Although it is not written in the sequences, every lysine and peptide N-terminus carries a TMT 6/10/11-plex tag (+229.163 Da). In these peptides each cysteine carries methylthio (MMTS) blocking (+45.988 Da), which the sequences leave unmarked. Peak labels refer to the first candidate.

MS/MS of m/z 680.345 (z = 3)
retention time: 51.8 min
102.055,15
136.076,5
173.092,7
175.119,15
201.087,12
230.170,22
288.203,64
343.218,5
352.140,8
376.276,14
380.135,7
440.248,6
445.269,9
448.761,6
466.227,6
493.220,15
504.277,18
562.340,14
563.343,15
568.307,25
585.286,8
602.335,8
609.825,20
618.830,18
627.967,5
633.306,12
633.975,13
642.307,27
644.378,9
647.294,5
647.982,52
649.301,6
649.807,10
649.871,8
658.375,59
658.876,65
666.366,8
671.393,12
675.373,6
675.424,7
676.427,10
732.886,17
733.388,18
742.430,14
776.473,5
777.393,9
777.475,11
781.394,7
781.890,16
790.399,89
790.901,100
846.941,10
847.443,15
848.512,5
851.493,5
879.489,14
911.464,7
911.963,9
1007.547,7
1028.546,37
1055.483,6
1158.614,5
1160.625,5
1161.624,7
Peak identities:
- y11^2, 649.30
- b4, 671.39
- b5 +A, 742.43
- b6 +H, 879.49
- b6^2, 440.25
- b7 +Q, 1007.55
- b7^2, 504.28
- b8^2 +Q, 568.31
- b9^2 +T, 618.83
- b10^2 +L, 675.37
- b11^2 +D, 732.89
- b12^2 +D, 790.40
- b13^2 +L, 846.94
- y2-18, 201.09
- b9-18^2, 609.83
- b10-18^2, 666.37
- b12-18^2, 781.39
- b12-17^2, 781.89
- a6, 851.49
- E immonium, 102.06
- intact tag, 230.17
- b11^2+i, 733.39
- b12^2+i, 790.90
- b13^2+i, 847.44
Putative peptide: ALQEAHQQTLDDLQAE 0.99
Modified residues: only the fixed ones; Elemental formula: C83[13C]4H140N23[15N]O32; Monoisotopic mass: 2038.0170 Da; Measured neutral mass: 2038.013 Da; Specificity: one end was not made by the enzyme; Residues whose order the peaks leave open: A1-E4, Q14-E16

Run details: The sample under study is from Mus musculus. Sample conditions: strain: C57BL/6J; material: quadriceps muscle; extract: TiO2 phosphopeptide enrichment (acetyl-lysine flow-through); sex: male; mixed groups: young, aged, aged + Corylin, pooled reference. Enzyme used for proteolysis: trypsin. Spectrometer: Orbitrap Fusion Lumos.